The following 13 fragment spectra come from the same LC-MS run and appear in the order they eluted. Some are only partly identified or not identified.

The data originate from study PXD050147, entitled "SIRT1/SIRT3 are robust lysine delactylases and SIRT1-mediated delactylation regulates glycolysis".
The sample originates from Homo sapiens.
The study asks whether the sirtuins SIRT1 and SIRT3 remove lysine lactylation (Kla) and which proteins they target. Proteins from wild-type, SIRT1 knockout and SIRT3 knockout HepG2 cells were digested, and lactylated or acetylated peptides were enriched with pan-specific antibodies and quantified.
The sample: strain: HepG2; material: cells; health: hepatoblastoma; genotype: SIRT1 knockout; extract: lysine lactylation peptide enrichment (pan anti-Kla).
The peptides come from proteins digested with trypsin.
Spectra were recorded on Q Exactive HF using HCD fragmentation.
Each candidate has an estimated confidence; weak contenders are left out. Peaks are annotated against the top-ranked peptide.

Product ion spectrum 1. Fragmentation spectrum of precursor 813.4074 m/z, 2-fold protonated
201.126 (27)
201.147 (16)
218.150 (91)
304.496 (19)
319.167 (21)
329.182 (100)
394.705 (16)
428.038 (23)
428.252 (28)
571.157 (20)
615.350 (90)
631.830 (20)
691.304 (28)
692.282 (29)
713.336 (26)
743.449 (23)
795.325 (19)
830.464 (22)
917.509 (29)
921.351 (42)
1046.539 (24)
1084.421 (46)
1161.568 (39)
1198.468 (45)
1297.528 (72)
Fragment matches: y(5) = 615.350; y(6) = 743.449; y(7) = 830.464; y(8) = 917.509; y(9) = 1046.539; y(10) = 1161.568; y(12)^2 = 713.336; b(2) = 201.126; b(6)-H2O = 691.304
ID: SLYTDESSKPGK[+72.0211]NK
Match probability: 80%
Precursor neutral mass: 1624.800 Da

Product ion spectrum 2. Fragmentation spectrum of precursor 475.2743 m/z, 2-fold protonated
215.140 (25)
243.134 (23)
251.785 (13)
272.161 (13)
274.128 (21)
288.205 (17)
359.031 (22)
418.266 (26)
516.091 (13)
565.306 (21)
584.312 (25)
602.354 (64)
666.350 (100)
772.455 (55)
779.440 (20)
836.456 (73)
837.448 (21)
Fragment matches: y(3) = 418.266; y(4) = 565.306; y(5) = 666.350; y(6) = 779.440; y(7) = 836.456; y(5)-CH4SO = 602.354; y(7)-CH4SO = 772.455; int IT = 215.140; int K[+72.0211]A = 272.161
ID: LGITM[+15.9949]K[+72.0211]AK
Match probability: 75%
Could also be: LGITM[+15.9949]KAK[+72.0211] (10%)
The site of the modification is ambiguous.
Precursor neutral mass: 948.534 Da

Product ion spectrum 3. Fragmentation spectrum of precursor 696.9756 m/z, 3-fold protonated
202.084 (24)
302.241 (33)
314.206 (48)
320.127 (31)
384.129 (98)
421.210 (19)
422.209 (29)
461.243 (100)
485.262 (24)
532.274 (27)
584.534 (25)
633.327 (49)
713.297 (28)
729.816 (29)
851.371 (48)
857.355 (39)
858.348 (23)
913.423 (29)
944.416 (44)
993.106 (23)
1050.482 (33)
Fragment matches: y(6) = 713.297; y(7) = 913.423; y(8) = 1050.482; y(12)^2 = 729.816; y(14)^2 = 851.371; y(16)^2 = 944.416; b(2) = 202.084; b(9)-H2O = 858.348
ID: NSSVNEGSTYHK[+72.0211]SC[+57.0215]SFGR
Match probability: 40%
Precursor neutral mass: 2087.905 Da

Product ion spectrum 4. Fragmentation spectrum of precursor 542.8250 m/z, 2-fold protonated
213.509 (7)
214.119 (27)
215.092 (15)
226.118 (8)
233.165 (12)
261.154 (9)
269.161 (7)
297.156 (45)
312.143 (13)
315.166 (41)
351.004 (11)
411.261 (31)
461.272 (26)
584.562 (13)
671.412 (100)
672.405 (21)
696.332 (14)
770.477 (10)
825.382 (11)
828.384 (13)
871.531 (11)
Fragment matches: y(2) = 261.154; y(3) = 461.272; y(5) = 671.412; y(6) = 770.477; y(7) = 871.531; b(2) = 214.119; b(3) = 315.166; b(3)-H2O = 297.156; int PLK[+72.0211] = 411.261
ID: VNTVPLK[+72.0211]NK
Match probability: 90%
Bonds covered: 5 of 8
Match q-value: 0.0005
Precursor neutral mass: 1083.635 Da

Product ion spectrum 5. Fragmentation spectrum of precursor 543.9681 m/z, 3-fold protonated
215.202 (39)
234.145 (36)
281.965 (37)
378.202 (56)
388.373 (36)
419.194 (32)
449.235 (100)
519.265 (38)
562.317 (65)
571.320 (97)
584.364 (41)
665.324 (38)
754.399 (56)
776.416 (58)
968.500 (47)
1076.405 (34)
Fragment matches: y(2) = 234.145; y(4) = 378.202; y(5) = 449.235; y(6) = 562.317; y(8) = 776.416; b(6) = 754.399; b(8) = 968.500
ID: KPQAEK[+72.0211]VDVIAGSSK as its M+1 isotope
Match probability: 60%
Could also be: K[+72.0211]PQAEKVDVIAGSSK as its M+1 isotope (10%)
The site of the modification is ambiguous.
Precursor neutral mass: 1628.882 Da (M+1 peak)

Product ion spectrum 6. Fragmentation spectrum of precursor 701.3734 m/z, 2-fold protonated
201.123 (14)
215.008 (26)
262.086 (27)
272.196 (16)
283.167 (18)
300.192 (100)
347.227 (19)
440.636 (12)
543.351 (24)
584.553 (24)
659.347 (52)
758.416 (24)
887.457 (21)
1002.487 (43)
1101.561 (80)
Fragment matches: y(7) = 659.347; y(8) = 758.416; y(9) = 887.457; y(10) = 1002.487; y(11) = 1101.561; b(2) = 300.192; b(2)-NH3 = 283.167; a(2) = 272.196
ID: VK[+72.0211]VDEVGGEALGR as its M+1 isotope
Match probability: 40%
Precursor neutral mass: 1400.732 Da (M+1 peak)

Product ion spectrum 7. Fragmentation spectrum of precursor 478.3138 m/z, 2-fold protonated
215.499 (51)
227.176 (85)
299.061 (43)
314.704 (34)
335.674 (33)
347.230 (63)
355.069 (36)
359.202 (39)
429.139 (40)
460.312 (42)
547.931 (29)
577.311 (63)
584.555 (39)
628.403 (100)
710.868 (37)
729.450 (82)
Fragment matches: y(2) = 347.230; y(3) = 460.312; y(5) = 628.403; y(5)^2 = 314.704; y(6) = 729.450; b(2) = 227.176
ID: ILTPALK[+72.0211]K
Match probability: 80%
Could also be: ILTPALKK[+72.0211] (10%)
The site of the modification is ambiguous.
Precursor neutral mass: 954.613 Da

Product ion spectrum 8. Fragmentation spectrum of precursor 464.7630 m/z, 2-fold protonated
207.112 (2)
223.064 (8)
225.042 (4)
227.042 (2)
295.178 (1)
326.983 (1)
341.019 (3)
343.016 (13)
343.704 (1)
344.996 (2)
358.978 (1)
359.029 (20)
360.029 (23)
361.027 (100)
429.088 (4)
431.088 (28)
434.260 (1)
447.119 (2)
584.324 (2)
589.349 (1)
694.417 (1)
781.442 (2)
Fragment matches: y(3) = 434.260; y(5) = 694.417; y(6) = 781.442; a(2) = 207.112
ID: FSLFK[+72.0211]SK
Match probability: 25%
Could also be: FSLFKSK[+72.0211] (15%)
The site of the modification is ambiguous.
Precursor neutral mass: 927.511 Da

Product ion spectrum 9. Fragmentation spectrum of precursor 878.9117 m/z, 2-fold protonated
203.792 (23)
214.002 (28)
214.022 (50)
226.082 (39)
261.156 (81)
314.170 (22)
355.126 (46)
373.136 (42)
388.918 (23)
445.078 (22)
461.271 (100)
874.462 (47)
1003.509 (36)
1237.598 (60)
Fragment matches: y(3) = 261.156; y(4) = 461.271; y(8) = 874.462; y(9) = 1003.509; y(11) = 1237.598; b(3) = 373.136; b(2)-H2O = 226.082; b(3)-H2O = 355.126
ID: ENEFSFEDNAIK[+72.0211]GGK
Match probability: 40%
Precursor neutral mass: 1755.809 Da

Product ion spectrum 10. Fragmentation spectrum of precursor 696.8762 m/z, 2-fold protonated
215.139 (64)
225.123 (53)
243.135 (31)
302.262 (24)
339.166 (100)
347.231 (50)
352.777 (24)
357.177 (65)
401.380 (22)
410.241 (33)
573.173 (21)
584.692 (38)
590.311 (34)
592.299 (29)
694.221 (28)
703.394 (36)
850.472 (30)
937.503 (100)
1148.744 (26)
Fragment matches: y(2) = 347.231; y(4) = 590.311; y(5) = 703.394; y(6) = 850.472; y(7) = 937.503; b(2) = 243.135; b(3) = 357.177; b(2)-H2O = 225.123; b(3)-H2O = 339.166; a(2) = 215.139
ID: ELNVSFINEK[+72.0211]K
Match probability: 70%
Precursor neutral mass: 1391.738 Da

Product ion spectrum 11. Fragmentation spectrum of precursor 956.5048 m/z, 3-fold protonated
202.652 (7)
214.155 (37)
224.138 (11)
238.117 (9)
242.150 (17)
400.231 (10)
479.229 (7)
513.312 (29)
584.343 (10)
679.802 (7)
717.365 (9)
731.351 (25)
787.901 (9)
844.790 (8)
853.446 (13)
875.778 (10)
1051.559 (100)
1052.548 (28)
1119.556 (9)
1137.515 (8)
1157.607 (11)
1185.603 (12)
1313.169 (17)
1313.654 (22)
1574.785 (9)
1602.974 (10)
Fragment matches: y(3) = 400.231; y(4) = 513.312; y(7) = 853.446; y(9) = 1051.559; y(14) = 1574.785; y(14)^2 = 787.901; y(21)^2 = 1185.603; y(24)^2 = 1313.169; y(24)^3 = 875.778; b(2) = 242.150; b(2)-H2O = 224.138; b(14)-NH3^2 = 717.365; a(2) = 214.155
ID: QLPSAGPDK[+72.0211]NLVTGDHIPTPQDLPQR as its M+1 isotope
Match probability: 40%
Precursor neutral mass: 2866.493 Da (M+1 peak)

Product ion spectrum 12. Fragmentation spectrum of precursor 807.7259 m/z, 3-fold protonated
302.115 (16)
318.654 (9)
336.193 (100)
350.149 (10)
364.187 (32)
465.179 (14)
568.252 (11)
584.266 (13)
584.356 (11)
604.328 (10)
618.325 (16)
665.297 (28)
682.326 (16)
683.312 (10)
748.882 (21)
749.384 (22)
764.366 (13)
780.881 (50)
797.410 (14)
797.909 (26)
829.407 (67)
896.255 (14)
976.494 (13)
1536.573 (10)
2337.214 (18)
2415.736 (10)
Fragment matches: y(5) = 682.326; y(13)^2 = 780.881; y(14)^2 = 829.407; b(2) = 364.187; b(4) = 665.297; b(5) = 764.366; y(4)-NH3 = 568.252; y(5)-CH4SO = 618.325; y(13)-CH4SO^2 = 748.882; y(14)-CH4SO^2 = 797.410; a(2) = 336.193; int WD = 302.115; int YW = 350.149; int YWD = 465.179; y(13)-CH4SO^2 M+1 = 749.384; y(14)-CH4SO^2 M+1 = 797.909
ID: K[+72.0211]YWDVPPPGFEHITPM[+15.9949]QYK
Match probability: 40%
Precursor neutral mass: 2420.156 Da

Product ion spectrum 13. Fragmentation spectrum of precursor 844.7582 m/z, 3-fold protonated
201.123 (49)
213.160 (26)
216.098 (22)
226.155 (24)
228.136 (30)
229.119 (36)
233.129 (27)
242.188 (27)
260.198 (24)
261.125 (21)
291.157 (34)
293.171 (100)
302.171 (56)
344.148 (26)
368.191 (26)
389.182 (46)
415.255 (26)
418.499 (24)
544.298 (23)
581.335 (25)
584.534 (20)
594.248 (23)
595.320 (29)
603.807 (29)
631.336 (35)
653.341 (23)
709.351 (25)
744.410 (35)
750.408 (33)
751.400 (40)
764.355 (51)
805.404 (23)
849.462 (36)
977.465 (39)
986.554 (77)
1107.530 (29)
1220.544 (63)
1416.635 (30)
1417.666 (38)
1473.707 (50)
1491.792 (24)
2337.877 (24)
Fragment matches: y(2) = 260.198; y(6) = 764.355; y(8) = 977.465; y(10) = 1220.544; y(13) = 1473.707; b(2) = 302.171; b(3) = 415.255; b(4) = 544.298; b(5) = 631.336; b(6) = 744.410; y(2)-H2O = 242.188; int GPVN = 368.191
ID: TK[+72.0211]LESLSQVGPVNENVMEEDLK as its M+1 isotope
Match probability: 40%
Precursor neutral mass: 2531.253 Da (M+1 peak)